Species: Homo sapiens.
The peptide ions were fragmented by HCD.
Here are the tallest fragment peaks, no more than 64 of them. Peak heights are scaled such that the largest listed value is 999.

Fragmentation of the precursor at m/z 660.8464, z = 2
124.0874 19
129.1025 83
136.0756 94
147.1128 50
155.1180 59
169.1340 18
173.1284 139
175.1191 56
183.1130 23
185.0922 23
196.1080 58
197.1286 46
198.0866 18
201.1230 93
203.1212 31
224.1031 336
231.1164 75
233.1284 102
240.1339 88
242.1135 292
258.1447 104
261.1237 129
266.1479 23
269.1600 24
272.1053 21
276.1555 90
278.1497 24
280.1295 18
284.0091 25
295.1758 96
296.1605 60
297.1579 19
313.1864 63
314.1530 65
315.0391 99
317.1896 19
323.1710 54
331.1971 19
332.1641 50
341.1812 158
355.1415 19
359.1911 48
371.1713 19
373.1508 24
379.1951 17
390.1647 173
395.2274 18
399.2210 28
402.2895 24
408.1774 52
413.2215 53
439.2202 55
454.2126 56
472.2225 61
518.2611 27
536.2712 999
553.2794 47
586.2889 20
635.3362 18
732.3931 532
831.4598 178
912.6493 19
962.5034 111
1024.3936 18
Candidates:
1) GTTVMVPVPYEK [99%]
Precursor error: -1.0 ppm
Bonds covered: 8 of 11
Observed mass: 1319.678 Da
Stretches of unproven order: G1-V4
Ion assignments:
124.0874 19 ?
129.1025 83 y1-H2O+
136.0756 94 Imm-Y
147.1128 50 y1+
155.1180 59 ?
169.1340 18 int(VP-CO)
173.1284 139 int(TV-CO)
175.1191 56 ?
183.1130 23 int(TV-H2O)
185.0922 23 ?
196.1080 58 ?
197.1286 46 int(VP)
198.0866 18 ?
201.1230 93 int(TV)
203.1212 31 int(VM-CO)
224.1031 336 ?
231.1164 75 int(VM)
233.1284 102 int(PY-CO)
240.1339 88 ?
242.1135 292 b3-H2O+
258.1447 104 y2-H2O+
261.1237 129 int(PY)
266.1479 23 ?
269.1600 24 ?
272.1053 21 ?
276.1555 90 y2+
278.1497 24 ?
280.1295 18 ?
284.0091 25 ?
295.1758 96 ?
296.1605 60 ?
297.1579 19 ?
313.1864 63 ?
314.1530 65 int(TVM-H2O)
315.0391 99 ?
317.1896 19 ?
323.1710 54 ?
331.1971 19 a4+
332.1641 50 int(TVM)
341.1812 158 b4-H2O+
355.1415 19 ?
359.1911 48 b4+
371.1713 19 ?
373.1508 24 ?
379.1951 17 ?
390.1647 173 int(PYE)
395.2274 18 ?
399.2210 28 ?
402.2895 24 ?
408.1774 52 ?
413.2215 53 ?
439.2202 55 y3+
454.2126 56 ?
472.2225 61 b5-H2O+
518.2611 27 y4-H2O+
536.2712 999 y4+
553.2794 47 ?
586.2889 20 int(PVPYE)
635.3362 18 y5+
732.3931 532 y6+
831.4598 178 y7+
912.6493 19 ?
962.5034 111 y8+
1024.3936 18 ?